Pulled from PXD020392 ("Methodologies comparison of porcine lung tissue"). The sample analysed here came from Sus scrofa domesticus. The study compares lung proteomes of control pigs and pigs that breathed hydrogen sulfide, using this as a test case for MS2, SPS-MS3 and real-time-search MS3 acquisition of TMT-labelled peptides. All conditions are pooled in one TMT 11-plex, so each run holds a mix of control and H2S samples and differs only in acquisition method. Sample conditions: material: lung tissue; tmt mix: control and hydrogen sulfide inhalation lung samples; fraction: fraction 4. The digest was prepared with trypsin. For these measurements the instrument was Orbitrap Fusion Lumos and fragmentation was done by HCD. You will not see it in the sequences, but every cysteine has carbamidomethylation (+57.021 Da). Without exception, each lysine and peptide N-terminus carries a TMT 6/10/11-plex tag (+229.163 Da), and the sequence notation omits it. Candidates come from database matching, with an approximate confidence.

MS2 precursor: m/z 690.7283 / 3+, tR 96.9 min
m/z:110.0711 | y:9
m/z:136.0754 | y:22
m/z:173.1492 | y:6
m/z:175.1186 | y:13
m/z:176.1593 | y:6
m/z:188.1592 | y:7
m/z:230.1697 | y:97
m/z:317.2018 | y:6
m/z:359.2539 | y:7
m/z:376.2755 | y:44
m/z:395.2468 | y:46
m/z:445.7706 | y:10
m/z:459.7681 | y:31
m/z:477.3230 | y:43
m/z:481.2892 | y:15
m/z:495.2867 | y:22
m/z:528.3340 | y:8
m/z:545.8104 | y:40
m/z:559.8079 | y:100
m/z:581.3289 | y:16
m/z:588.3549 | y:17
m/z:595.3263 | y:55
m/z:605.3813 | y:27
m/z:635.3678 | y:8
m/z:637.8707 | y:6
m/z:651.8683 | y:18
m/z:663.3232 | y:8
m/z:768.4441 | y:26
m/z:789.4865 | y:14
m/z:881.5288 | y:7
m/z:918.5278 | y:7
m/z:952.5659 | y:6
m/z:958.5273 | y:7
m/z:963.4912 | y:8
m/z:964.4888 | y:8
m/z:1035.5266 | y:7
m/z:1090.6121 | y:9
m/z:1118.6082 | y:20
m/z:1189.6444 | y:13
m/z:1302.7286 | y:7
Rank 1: SKDEAEALYQTK
Certainty: 0.99
Competing matches: nothing close
Molecular formula: C83[13C]12H155N18[15N]3O29
Explained intensity: 77%
Bonds covered: 10 of 11
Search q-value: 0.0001
Order not fixed by the main ion series: K2-D3
Annotation:
m/z:110.0711 | y:9 | annotation:n/a
m/z:136.0754 | y:22 | annotation:imm Y
m/z:173.1492 | y:6 | annotation:n/a
m/z:175.1186 | y:13 | annotation:n/a
m/z:176.1593 | y:6 | annotation:n/a
m/z:188.1592 | y:7 | annotation:n/a
m/z:230.1697 | y:97 | annotation:intact tag
m/z:317.2018 | y:6 | annotation:b1
m/z:359.2539 | y:7 | annotation:n/a
m/z:376.2755 | y:44 | annotation:y1
m/z:395.2468 | y:46 | annotation:b3^2
m/z:445.7706 | y:10 | annotation:n/a
m/z:459.7681 | y:31 | annotation:b4^2
m/z:477.3230 | y:43 | annotation:y2
m/z:481.2892 | y:15 | annotation:n/a
m/z:495.2867 | y:22 | annotation:b5^2
m/z:528.3340 | y:8 | annotation:n/a
m/z:545.8104 | y:40 | annotation:n/a
m/z:559.8079 | y:100 | annotation:b6^2
m/z:581.3289 | y:16 | annotation:n/a
m/z:588.3549 | y:17 | annotation:y3-17
m/z:595.3263 | y:55 | annotation:b7^2
m/z:605.3813 | y:27 | annotation:y3
m/z:635.3678 | y:8 | annotation:n/a
m/z:637.8707 | y:6 | annotation:n/a
m/z:651.8683 | y:18 | annotation:b8^2
m/z:663.3232 | y:8 | annotation:n/a
m/z:768.4441 | y:26 | annotation:y4
m/z:789.4865 | y:14 | annotation:b3
m/z:881.5288 | y:7 | annotation:y5
m/z:918.5278 | y:7 | annotation:b4
m/z:952.5659 | y:6 | annotation:y6
m/z:958.5273 | y:7 | annotation:n/a
m/z:963.4912 | y:8 | annotation:n/a
m/z:964.4888 | y:8 | annotation:n/a
m/z:1035.5266 | y:7 | annotation:n/a
m/z:1090.6121 | y:9 | annotation:a6
m/z:1118.6082 | y:20 | annotation:b6
m/z:1189.6444 | y:13 | annotation:b7
m/z:1302.7286 | y:7 | annotation:b8